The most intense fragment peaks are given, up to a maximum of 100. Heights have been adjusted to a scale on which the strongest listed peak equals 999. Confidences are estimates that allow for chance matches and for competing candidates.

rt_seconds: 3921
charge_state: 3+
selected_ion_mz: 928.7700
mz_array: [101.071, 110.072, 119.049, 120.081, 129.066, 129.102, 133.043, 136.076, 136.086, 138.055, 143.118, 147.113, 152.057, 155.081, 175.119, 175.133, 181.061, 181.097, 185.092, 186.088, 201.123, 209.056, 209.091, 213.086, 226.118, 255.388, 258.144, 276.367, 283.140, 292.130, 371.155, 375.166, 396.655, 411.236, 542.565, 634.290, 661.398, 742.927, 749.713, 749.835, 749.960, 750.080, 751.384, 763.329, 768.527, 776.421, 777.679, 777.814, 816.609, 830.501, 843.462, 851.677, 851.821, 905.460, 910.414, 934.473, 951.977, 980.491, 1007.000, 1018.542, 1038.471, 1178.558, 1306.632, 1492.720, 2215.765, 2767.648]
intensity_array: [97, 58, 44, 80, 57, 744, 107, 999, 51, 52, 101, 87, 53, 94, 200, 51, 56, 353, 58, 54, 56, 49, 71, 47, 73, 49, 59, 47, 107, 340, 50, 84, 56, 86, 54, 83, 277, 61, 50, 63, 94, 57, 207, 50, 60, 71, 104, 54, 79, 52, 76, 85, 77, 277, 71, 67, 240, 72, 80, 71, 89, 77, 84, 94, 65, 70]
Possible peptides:
* YQTAC[Carbamidomethyl]EQPGQKWQC[Carbamidomethyl]IEDTSGKLR at M+1 | 90%
Modified residues: carbamidomethylation on C5 and carbamidomethylation on C14 | Chemical formula: C117H183N35O40S2 | Calculated monoisotopic mass: 2782.2803 Da | Intensity explained: 42% | Backbone bonds with an ion: 9 of 22 | Protein: Extracellular sulfatase Sulf-1 (SULF1, Q8IWU6) | Location: 450-472 | Species: Homo sapiens
Labelled peaks:
| m/z | ion |
|---|---|
| 101.071 | imm(Q) |
| 133.043 | imm(C(cam)) |
| 136.076 | imm(Y) |
| 175.119 | y1 |
| 283.140 | int(QPG) |
| 292.130 | b2 |
| 375.166 | b3-H2O |
| 411.236 | int(PGQK) |
| 661.398 | y6 |
| 776.421 | y7 |
| 905.460 | y8 |
| 951.977 | y16(2+) |
| 1007.000 | y17-H2O(2+) |
| 1018.542 | y9 |
| 1306.632 | y11 |
| 1492.720 | y12 |

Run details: Material from Homo sapiens was analysed. Conditions of this sample: material: primary fibroblasts; treatment: untreated control; extract: nuclear protein fraction; method: LC-MS/MS Q Exactive, data-dependent, label-free. Protease for the digest: trypsin. Ions fragmented via HCD.